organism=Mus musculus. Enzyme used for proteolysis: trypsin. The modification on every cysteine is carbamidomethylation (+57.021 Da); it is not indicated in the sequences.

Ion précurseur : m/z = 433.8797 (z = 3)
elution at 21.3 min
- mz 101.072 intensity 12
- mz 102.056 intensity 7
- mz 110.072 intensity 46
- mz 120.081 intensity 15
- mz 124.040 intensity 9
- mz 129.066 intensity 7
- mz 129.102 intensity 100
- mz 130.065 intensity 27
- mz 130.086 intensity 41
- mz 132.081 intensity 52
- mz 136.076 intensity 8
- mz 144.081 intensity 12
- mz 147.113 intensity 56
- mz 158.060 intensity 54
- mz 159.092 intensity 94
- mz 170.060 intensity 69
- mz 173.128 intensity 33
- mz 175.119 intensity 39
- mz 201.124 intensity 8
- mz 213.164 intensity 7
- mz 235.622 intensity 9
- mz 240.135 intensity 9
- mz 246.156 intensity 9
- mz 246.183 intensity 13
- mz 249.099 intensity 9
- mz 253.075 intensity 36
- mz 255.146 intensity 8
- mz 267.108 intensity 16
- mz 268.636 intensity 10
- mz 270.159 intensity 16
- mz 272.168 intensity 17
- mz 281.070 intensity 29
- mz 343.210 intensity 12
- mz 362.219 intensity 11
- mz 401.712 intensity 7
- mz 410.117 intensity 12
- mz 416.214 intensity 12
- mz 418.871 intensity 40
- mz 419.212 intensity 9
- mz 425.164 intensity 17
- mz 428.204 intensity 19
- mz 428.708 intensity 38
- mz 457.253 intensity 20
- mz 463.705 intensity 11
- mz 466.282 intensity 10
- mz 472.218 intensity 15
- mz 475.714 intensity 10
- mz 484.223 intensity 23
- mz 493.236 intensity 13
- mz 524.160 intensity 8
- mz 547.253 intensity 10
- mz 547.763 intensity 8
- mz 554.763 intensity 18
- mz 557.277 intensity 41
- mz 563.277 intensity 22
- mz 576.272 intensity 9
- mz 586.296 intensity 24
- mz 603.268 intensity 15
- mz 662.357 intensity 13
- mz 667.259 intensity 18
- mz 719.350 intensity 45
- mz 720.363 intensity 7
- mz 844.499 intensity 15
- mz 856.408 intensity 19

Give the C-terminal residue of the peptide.
K = lysine.

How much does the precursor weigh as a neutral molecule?
The calculation (m/z − 1.00728) × 3 returns 1298.617 Da.

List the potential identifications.
WKEHGCQQVK (99%)

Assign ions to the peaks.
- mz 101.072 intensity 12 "imm(Q)"
- mz 102.056 intensity 7 "imm(E)"
- mz 110.072 intensity 46 "imm(H)"
- mz 120.081 intensity 15 "n/a"
- mz 124.040 intensity 9 "n/a"
- mz 129.066 intensity 7 "n/a"
- mz 129.102 intensity 100 "y1-H2O+"
- mz 130.065 intensity 27 "n/a"
- mz 130.086 intensity 41 "y1-NH3+"
- mz 132.081 intensity 52 "n/a"
- mz 136.076 intensity 8 "n/a"
- mz 144.081 intensity 12 "n/a"
- mz 147.113 intensity 56 "y1+"
- mz 158.060 intensity 54 "n/a"
- mz 159.092 intensity 94 "imm(W)"
- mz 170.060 intensity 69 "n/a"
- mz 173.128 intensity 33 "n/a"
- mz 175.119 intensity 39 "n/a"
- mz 201.124 intensity 8 "n/a"
- mz 213.164 intensity 7 "n/a"
- mz 235.622 intensity 9 "n/a"
- mz 240.135 intensity 9 "n/a"
- mz 246.156 intensity 9 "n/a"
- mz 246.183 intensity 13 "y2+"
- mz 249.099 intensity 9 "n/a"
- mz 253.075 intensity 36 "n/a"
- mz 255.146 intensity 8 "n/a"
- mz 267.108 intensity 16 "n/a"
- mz 268.636 intensity 10 "n/a"
- mz 270.159 intensity 16 "n/a"
- mz 272.168 intensity 17 "n/a"
- mz 281.070 intensity 29 "n/a"
- mz 343.210 intensity 12 "n/a"
- mz 362.219 intensity 11 "n/a"
- mz 401.712 intensity 7 "n/a"
- mz 410.117 intensity 12 "n/a"
- mz 416.214 intensity 12 "n/a"
- mz 418.871 intensity 40 "n/a"
- mz 419.212 intensity 9 "n/a"
- mz 425.164 intensity 17 "n/a"
- mz 428.204 intensity 19 "precursor-NH3+++"
- mz 428.708 intensity 38 "y7++"
- mz 457.253 intensity 20 "n/a"
- mz 463.705 intensity 11 "b7++"
- mz 466.282 intensity 10 "n/a"
- mz 472.218 intensity 15 "n/a"
- mz 475.714 intensity 10 "n/a"
- mz 484.223 intensity 23 "y8-H2O++"
- mz 493.236 intensity 13 "y8++"
- mz 524.160 intensity 8 "n/a"
- mz 547.253 intensity 10 "n/a"
- mz 547.763 intensity 8 "n/a"
- mz 554.763 intensity 18 "n/a"
- mz 557.277 intensity 41 "y9++"
- mz 563.277 intensity 22 "b4-H2O+"
- mz 576.272 intensity 9 "n/a"
- mz 586.296 intensity 24 "n/a"
- mz 603.268 intensity 15 "n/a"
- mz 662.357 intensity 13 "n/a"
- mz 667.259 intensity 18 "n/a"
- mz 719.350 intensity 45 "y6+"
- mz 720.363 intensity 7 "n/a"
- mz 844.499 intensity 15 "n/a"
- mz 856.408 intensity 19 "y7+"